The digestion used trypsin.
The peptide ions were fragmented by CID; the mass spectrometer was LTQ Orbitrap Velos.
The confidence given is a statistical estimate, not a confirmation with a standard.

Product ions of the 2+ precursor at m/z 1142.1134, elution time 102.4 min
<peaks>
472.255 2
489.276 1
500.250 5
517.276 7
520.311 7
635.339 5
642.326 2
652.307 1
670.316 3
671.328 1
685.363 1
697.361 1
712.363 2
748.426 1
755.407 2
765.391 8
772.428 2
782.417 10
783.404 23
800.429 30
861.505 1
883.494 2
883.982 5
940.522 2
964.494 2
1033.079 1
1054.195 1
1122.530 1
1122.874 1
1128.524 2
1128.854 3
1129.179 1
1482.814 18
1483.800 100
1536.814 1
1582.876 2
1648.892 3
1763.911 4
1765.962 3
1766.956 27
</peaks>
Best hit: FAANLPSVPPDELALLN(deam)PYLK, fairly confident
PTMs: deamidation on N17; Calculated mass: 2282.2198 Da; Matched intensity: 80%; Residues whose order the peaks leave open: F1-N4, P6-S7, P9-A14, P18-K21
Fragment assignments:
b5-NH3 500.250
b5 517.276
y4 520.311
y5 635.339
y12-NH3^2+ 685.363
y6 748.426
a8 772.428
b8-H2O 782.417
b8-NH3 783.404
b8 800.429
y7 861.505
y16^2+ 883.982
y17^2+ 940.522
y13 1483.800
y14 1582.876
b16 1648.892
b17 1763.911
y16 1766.956